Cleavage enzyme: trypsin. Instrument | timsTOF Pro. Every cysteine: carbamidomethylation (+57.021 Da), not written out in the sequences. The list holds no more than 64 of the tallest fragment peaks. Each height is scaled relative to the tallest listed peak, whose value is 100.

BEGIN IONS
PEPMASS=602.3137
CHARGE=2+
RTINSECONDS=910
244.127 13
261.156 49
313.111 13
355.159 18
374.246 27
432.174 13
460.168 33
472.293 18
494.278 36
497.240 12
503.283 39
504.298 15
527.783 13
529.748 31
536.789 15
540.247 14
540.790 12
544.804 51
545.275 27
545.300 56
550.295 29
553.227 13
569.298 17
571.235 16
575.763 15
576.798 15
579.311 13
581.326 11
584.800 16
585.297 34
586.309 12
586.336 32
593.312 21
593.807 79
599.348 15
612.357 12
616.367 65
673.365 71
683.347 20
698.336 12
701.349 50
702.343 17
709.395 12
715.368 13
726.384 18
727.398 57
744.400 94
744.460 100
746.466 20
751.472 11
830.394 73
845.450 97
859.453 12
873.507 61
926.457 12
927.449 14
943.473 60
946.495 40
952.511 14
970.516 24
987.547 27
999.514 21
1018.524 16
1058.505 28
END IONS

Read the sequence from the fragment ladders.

Precursor record: m/z 602.3137 | charge 2+ | neutral mass 1202.613 Da.

From a start of water plus a proton (19.018), the y ions read from the C-terminal end:
y2 261.156: +242.138 = a gap that may be E + L/I, or K + N (this step gives no order)
y4 503.283: +242.127 = a gap that may be E + L/I, or K + N (this step gives no order)
y5 616.367: +113.084 = L/I
y6 744.460: +128.093 = K
y7 873.507: +129.047 = E
y8 987.547: +114.040 = N
Delta (MH+ - last y): 216.07 = a gap that may be D + T, or E + S (this step gives no order)

Reading from the N-terminal end, the b series starts at a proton (1.007):
b? 460.168: +459.161 = a gap of unknown composition
b? 701.349: +241.181 = a gap that may be K + L/I (this step gives no order)
b? 830.394: +129.045 = E
b? 943.473: +113.079 = L/I
Delta mass, final b ion to full peptide (MH+ minus water): 242.14 = a gap that may be E + L/I, or K + N (this step gives no order)

These steps get as far as [216.07 Da]NEKLEL[242.138 Da], leaving the gaps open. Leu and Ile weigh the same, so both are written L.

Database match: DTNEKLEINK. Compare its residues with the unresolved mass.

- DT: calculated 216.075, observed 216.07
- NK: calculated 242.138, observed 242.138
Its calculated mass is 1202.614 Da, and the precursor gives 1202.613.

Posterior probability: 99%
Labelled peaks: 244.127 y2-NH3; 261.156 y2; 313.111 b3-H2O; 432.174 a4; 460.168 b4; 494.278 y8^2; 503.283 y4; 544.804 y9^2; 571.235 b5-NH3; 593.312 precursor-H2O^2; 593.807 precursor-NH3^2; 616.367 y5; 701.349 b6; 744.460 y6; 830.394 b7; 873.507 y7; 926.457 b8-NH3; 943.473 b8; 970.516 y8-NH3; 987.547 y8